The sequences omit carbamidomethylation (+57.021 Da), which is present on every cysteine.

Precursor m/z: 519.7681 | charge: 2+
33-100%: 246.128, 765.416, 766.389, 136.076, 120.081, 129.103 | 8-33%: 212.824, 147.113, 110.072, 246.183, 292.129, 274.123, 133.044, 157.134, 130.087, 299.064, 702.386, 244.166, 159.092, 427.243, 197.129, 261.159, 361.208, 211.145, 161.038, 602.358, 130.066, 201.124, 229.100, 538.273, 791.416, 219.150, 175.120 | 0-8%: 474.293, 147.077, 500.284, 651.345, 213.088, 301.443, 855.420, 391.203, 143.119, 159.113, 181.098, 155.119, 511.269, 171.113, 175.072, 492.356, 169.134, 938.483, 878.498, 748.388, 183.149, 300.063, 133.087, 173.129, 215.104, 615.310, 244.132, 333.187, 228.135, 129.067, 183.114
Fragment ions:
| m/z | ion |
|---|---|
| 246.128 | a2 |
| 765.416 | y6 |
| 136.076 | imm(Y) |
| 129.103 | y1-H2O |
| 147.113 | y1 |
| 246.183 | y2 |
| 274.123 | b2 |
| 133.044 | a1 |
| 130.087 | y1-NH3 |
| 361.208 | y3 |
| 602.358 | y5 |
| 474.293 | y4 |
| 878.498 | y7 |
| 748.388 | y6-NH3 |
First choice: CIYQLDVK (confident)
Modified residues: only the fixed ones | Elemental formula: C46H75N11O14S | Bonds covered: 7 of 7 | Order not fixed by the main ion series: none

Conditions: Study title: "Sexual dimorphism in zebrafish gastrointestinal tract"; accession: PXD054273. organism=Danio rerio. GI tract homogenized in 1% SDS with sonication; proteins run ~2 cm into 12% SDS-PAGE, in-gel reduction, alkylation and trypsin digestion; peptides extracted with formic acid/acetonitrile; label-free LC-MS/MS on Q Exactive HF. Sample details: material: gastrointestinal tract. The digestion used trypsin. The instrument in this experiment was Q Exactive HF; ions were fragmented by HCD.